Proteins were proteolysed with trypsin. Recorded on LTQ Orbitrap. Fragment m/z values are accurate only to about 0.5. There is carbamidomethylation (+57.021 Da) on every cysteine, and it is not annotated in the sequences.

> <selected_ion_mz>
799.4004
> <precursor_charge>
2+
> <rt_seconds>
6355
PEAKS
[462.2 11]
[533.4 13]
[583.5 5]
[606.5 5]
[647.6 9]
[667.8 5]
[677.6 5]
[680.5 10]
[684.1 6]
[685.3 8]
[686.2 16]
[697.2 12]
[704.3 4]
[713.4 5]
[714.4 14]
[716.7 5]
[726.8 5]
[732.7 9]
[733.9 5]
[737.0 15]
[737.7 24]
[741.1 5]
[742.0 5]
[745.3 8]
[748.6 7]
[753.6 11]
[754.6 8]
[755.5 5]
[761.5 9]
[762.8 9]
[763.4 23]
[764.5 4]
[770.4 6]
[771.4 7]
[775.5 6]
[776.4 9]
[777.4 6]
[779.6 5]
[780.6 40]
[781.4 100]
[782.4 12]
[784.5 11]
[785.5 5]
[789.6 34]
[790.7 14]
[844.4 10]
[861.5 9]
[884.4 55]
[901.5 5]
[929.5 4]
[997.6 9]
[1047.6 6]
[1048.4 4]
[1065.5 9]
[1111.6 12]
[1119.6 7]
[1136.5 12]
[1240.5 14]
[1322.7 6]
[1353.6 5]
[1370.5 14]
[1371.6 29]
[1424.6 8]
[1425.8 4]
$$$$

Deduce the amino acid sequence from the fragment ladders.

With a charge of 2+, the precursor at m/z 799.4004 amounts to 1596.786 Da as a neutral molecule.

y ions: C-terminus first, starting mass water plus a proton (19.018):
y 462.2: +443.2 = unidentified residues
y 533.4: +71.2 = A
y 680.5: +147.1 = F
y 884.4: +203.9 = possibly F + G, or G + M(+15.99) (order not shown)
y 997.6: +113.2 = L/I
y 1111.6: +114.0 = N
y 1240.5: +128.9 = E
y 1371.6: +131.1 = M
Taking the last y ion from MH+ leaves 226.2 = possibly E + P, or L/I + L/I (order not shown)

With a proton (1.007) as the starting point, the b ladder from the N-terminus reads:
b 714.4: +713.4 = unidentified residues
b 861.5: +147.1 = F
b 1065.5: +204.0 = possibly F + G, or G + M(+15.99) (order not shown)
b 1136.5: +71.0 = A
b 1322.7: +186.2 = possibly W, or A + D, or E + G, or S + V (order not shown)
Beyond the last b ion, up to the whole peptide (MH+, less water): 257.1 = possibly A + W, or C(+57.02) + P, or E + K/Q, or R + T (order not shown)

Across the two ladders, b 861.5 to the complement of y 680.5: 56.8 = G

Reading, N- to C-terminus: [226.2 Da]MENLFGFA[186.2 Da][257.1 Da] (unresolved stretches are given as masses). Any L could be I.

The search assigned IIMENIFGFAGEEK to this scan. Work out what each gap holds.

226.2 Da is II, whose residues add up to 226.168.
186.2 Da is GE, whose residues add up to 186.064.
257.1 Da is EK, whose residues add up to 257.138.
The peptide's calculated mass is 1596.786 Da.

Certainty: 0.99
Explained peaks:
- y4, 462.2
- y5, 533.4
- b5-H2O, 583.5
- y6, 680.5
- y12^2 or a6, 686.2
- b6-NH3, 697.2
- b6, 714.4
- b7-NH3, 844.4
- b7, 861.5
- y8, 884.4
- b8-NH3, 901.5
- y9, 997.6
- b9-H2O, 1047.6
- b9, 1065.5
- y10, 1111.6
- b10-NH3, 1119.6
- b10, 1136.5
- y11, 1240.5
- b12, 1322.7
- y12-H2O, 1353.6
- y12, 1371.6